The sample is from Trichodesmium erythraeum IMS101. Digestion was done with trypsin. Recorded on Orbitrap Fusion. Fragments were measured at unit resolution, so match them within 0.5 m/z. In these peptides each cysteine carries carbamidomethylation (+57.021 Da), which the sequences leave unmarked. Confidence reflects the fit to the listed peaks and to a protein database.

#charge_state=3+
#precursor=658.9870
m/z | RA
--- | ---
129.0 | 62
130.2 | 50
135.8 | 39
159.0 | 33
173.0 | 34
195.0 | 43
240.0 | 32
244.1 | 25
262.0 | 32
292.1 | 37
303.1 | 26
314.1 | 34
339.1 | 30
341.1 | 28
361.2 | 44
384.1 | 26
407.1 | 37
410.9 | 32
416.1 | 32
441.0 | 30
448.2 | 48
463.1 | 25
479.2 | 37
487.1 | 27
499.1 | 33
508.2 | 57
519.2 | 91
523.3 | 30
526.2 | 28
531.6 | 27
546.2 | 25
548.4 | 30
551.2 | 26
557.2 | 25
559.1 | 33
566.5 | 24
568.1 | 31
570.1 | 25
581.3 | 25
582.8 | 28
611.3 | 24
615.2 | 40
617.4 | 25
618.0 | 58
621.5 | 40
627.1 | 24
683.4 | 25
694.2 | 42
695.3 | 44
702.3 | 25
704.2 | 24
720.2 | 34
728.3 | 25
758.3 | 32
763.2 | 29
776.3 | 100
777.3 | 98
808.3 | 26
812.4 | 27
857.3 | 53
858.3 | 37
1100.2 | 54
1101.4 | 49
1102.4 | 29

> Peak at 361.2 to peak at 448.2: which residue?
Peak-to-peak difference 87.0; matches serine (S), residue mass 87.0.

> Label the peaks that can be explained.
776.3 is y8, 519.2 is y5, 129.0 is y1-H2O, 508.2 is b4, 857.3 is b6 or b15 2+, 448.2 is y4, 361.2 is y3, 694.2 is b5, 173.0 is b3 2+, 159.0 is Imm-W, 262.0 is y2, 240.0 is b2-H2O, 487.1 is y10-NH3 2+ or y10-H2O 2+, 808.3 is b14 2+, 244.1 is y2-H2O, 702.3 is y7-NH3

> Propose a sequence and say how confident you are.
KESYWYQDVGTVASVDK (99%)

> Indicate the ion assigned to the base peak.
The ion observed at m/z 776.3 is y8. It represents the last 8 residues (GTVASVDK), charge 1+.